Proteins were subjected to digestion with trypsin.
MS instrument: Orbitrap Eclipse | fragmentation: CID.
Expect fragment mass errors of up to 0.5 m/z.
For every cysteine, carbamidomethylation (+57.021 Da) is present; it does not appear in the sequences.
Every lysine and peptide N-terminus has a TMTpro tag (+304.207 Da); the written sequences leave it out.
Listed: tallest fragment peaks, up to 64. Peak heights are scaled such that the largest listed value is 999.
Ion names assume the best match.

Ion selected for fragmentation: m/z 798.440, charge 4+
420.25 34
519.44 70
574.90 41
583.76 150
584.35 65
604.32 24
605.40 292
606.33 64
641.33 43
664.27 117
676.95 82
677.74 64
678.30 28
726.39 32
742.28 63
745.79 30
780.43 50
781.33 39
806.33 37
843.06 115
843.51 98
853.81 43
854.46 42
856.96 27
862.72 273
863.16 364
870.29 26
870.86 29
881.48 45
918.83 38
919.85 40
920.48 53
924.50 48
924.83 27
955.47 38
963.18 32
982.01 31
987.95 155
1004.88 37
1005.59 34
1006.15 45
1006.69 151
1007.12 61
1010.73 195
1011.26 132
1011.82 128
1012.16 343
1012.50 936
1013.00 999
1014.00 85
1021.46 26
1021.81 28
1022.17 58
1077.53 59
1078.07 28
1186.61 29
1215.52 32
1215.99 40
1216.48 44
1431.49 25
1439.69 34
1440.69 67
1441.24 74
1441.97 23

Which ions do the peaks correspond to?
b1: 420.25
y5^2: 583.76
y3: 605.40
y3 M+1: 606.33
b3: 664.27
y7^2: 676.95
y15^3: 843.51
y10^2: 854.46
b15^3: 863.16
b12^2: 955.47
b13^2: 1013.00
b14^2: 1077.53

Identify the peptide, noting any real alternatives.
DEDSGNKEQQVADEKPGK
Posterior probability: 0.99

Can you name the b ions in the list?
b1, b3, b12, b13, b14 and b15.

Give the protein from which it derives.
Ribose ABC transporter, periplasmic ribose-binding protein RbsB (KY5_6928, A0A291QKB2), residues 33 to 50.